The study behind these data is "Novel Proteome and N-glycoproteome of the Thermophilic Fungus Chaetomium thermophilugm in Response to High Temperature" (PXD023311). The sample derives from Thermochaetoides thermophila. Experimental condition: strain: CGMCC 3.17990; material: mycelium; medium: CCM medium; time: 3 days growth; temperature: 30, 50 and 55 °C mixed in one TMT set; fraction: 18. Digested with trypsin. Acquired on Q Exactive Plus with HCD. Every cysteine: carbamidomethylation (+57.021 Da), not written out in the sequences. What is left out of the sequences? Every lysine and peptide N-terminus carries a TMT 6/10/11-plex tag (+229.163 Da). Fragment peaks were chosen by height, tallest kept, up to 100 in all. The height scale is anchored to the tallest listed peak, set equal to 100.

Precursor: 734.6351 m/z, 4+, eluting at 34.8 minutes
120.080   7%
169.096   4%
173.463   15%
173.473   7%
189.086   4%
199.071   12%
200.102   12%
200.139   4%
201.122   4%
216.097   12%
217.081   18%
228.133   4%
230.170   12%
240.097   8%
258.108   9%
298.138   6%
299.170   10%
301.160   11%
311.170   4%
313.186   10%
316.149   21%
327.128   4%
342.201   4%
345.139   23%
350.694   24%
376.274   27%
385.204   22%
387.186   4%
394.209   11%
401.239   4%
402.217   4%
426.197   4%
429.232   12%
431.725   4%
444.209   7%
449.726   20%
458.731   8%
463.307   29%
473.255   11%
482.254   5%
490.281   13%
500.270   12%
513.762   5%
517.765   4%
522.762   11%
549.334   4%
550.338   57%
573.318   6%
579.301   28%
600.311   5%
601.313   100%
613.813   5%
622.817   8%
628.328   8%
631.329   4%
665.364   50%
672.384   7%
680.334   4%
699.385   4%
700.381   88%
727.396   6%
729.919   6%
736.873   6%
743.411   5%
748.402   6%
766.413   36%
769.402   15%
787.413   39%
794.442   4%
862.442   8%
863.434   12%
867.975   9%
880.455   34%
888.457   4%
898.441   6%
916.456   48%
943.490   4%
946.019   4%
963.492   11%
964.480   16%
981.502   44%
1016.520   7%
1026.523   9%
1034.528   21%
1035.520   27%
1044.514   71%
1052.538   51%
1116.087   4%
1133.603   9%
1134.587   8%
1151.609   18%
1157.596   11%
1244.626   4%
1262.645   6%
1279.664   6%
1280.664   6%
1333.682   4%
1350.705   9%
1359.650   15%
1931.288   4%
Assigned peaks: 376.274 y1 +K, 463.307 y2 +S, 550.338 y3 +S, 665.364 y4 +D, 766.413 y5 +T, 880.455 y6 +N, 981.502 y7 +T, 1052.538 y8 +A, 1151.609 y9 +V, 1279.664 y10 +Q, 1350.705 y11 +A, 402.217 b2 +GD, 473.255 b3 +A, 601.313 b4 +Q, 700.381 b5 +V, 787.413 b6 +S, 916.456 b7 +E, 1044.514 b8 +Q, 1157.596 b9 +I, 1244.626 b10 +S, 1359.650 b11 +D, 748.402 y5-H2O, 862.442 y6-H2O, 863.434 y6-NH3, 431.725 y6-H2O^2+, 963.492 y7-H2O, 964.480 y7-NH3, 482.254 y7-H2O^2+, 1034.528 y8-H2O, 1035.520 y8-NH3, 517.765 y8-H2O^2+, 1133.603 y9-H2O, 1134.587 y9-NH3, 1262.645 y10-NH3, 631.329 y10-H2O^2+, 1333.682 y11-NH3, 769.402 b6-H2O, 898.441 b7-H2O, 573.318 a4, 672.384 a5, 888.457 a7, 1016.520 a8, 189.086 int SE-CO, 199.071 int SE-H2O, 200.102 int AQ, 200.139 int QV-CO, 201.122 int IS, 216.097 int TN, 217.081 int SE, 228.133 int QV, 240.097 int EQ-H2O, 258.108 int EQ, 298.138 int VSE-H2O, 299.170 int AQV, 313.186 int LAQ, 316.149 int VSE, 327.128 int SEQ-H2O, 342.201 int DIL, 345.139 int SEQ, 429.232 int ISDI, 444.209 int QVSE, 230.170 whole tag, 1280.664 y10 M+1
Hits:
#1 GDAQVSEQISDILAQVATNTDSSK - 99%
Elemental formula: C117[13C]8H209N31[15N]2O47 | Error: -2.5 ppm | From protein: AP-1 complex subunit gamma (CTHT_0067850, G0SGW9) | Residues: 264-287 | Species: Chaetomium thermophilum | Precursor neutral mass: 2934.511 Da | Order not shown by the fragments: G1-D2